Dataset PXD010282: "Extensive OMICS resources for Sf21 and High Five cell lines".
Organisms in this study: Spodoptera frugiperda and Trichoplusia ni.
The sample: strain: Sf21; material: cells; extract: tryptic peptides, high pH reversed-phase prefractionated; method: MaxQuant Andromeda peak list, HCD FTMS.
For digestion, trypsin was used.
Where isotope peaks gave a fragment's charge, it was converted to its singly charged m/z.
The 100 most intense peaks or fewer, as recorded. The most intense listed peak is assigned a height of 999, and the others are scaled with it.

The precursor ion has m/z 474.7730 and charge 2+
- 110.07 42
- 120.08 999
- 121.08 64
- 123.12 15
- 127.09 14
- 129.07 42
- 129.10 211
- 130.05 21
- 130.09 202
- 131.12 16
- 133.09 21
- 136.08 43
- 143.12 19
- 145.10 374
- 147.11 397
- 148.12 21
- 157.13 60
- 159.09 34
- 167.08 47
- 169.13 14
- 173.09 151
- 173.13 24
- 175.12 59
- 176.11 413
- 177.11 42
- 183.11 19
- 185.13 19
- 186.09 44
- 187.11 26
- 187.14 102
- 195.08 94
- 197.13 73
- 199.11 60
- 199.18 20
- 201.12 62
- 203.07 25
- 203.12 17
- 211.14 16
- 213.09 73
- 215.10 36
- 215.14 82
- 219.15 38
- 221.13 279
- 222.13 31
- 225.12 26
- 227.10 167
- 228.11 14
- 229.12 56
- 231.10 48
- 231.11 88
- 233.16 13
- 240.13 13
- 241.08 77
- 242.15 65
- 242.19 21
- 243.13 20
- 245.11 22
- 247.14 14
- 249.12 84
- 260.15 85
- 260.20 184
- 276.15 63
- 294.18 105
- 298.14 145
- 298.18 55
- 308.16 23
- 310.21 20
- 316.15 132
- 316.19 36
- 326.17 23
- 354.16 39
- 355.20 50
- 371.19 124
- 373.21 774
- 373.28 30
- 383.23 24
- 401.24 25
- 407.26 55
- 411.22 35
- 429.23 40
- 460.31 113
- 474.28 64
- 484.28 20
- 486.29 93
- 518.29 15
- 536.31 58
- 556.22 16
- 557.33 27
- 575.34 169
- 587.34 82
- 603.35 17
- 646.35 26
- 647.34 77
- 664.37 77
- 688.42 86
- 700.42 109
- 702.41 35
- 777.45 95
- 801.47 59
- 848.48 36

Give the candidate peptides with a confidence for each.
FTLTLPEK
ID confidence: secure, 99%
Could also be: none close

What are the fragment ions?
immonium F 120.08 | immonium F isotope 121.08 | y1-H2O 129.10 | y1-NH3 130.09 | y1 147.11 | y1 isotope 148.12 | a2 221.13 | a2 isotope 222.13 | b2-H2O 231.11 | b2 249.12 | y2 276.15 | internal-TLT-H2O 298.18 | internal-TLT 316.19 | y3-H2O 355.20 | y3 373.21 | y7 2+ 401.24 | y4 486.29 | y5 587.34 | y6 700.42 | y7 801.47

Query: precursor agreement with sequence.
That is an error of -1.4 ppm, since the calculated m/z is 474.7737.

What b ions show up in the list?
b2.

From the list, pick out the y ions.
y1, y2, y3, y4, y5, y6 and y7.

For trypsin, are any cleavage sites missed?
The peptide contains none.